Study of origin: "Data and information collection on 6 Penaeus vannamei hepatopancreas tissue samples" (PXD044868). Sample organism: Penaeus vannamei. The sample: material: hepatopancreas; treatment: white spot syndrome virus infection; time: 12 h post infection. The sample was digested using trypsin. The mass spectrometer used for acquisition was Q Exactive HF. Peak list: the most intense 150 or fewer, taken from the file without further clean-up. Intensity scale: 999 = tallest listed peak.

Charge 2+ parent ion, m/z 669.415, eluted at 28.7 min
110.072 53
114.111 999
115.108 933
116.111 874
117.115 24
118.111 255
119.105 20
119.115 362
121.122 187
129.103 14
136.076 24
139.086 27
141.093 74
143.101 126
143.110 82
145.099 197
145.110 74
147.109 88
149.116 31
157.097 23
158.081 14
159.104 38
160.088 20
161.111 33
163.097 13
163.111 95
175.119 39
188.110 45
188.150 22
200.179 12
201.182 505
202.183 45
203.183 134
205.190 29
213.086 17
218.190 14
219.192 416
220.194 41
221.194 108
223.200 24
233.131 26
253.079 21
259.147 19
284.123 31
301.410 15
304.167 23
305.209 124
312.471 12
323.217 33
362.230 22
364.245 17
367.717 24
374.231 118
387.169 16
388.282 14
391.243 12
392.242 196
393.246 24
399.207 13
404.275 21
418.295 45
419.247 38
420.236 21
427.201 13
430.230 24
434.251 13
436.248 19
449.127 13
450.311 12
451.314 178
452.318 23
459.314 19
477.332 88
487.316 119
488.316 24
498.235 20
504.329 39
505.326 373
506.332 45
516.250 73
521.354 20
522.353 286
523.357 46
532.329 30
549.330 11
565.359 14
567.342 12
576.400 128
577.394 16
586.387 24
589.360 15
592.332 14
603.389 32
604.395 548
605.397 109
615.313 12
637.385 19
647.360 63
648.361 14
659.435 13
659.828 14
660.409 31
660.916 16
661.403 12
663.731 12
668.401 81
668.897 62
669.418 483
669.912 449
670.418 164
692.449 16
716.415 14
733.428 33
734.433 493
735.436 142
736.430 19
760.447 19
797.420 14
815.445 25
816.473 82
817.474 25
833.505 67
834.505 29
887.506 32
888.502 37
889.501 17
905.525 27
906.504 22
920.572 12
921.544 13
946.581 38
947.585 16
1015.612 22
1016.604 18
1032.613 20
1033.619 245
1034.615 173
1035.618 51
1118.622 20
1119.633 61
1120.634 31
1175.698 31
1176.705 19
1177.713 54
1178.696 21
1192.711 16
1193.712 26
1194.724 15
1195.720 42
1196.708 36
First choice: (itraq8)-SLVPDAK(itraq8), near certain, 99%
Chemical formula: C46[13C]14H104N14[15N]2O17
Monoisotopic mass: 1336.8176 Da
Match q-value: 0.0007
Organism: Penaeus vannamei
Identified fragments: tag reporter at 114.11 | tag reporter at 115.11 | tag reporter at 116.11 | tag reporter at 117.12 | tag reporter at 118.11 | tag reporter at 119.11 | tag reporter at 119.12 | tag reporter at 121.12 | int. PDA at 284.12 | tag ion at 305.21 | a1 at 364.25 | y4 2+ at 367.72 | b1 at 392.24 | b1 13C at 393.25 | y1 at 451.31 | y1 13C at 452.32 | a2 at 477.33 | b2-H2O at 487.32 | b2-H2O 13C at 488.32 | b2 at 505.33 | b2 13C at 506.33 | y2 at 522.35 | y2 13C at 523.36 | a3 at 576.40 | b3-H2O at 586.39 | b3 at 604.40 | b3 13C at 605.40 | y3 at 637.39 | parent-H2O 2+ at 660.41 | parent-H2O 2+ 13C at 660.92 | y4-H2O at 716.42 | y4 at 734.43 | y4 13C at 735.44 | b5 at 816.47 | b5 13C at 817.47 | y5 at 833.51 | y5 13C at 834.51 | b6 at 887.51 | b6 13C at 888.50 | b6 13C2 at 889.50 | y6 at 946.58 | y6 13C at 947.59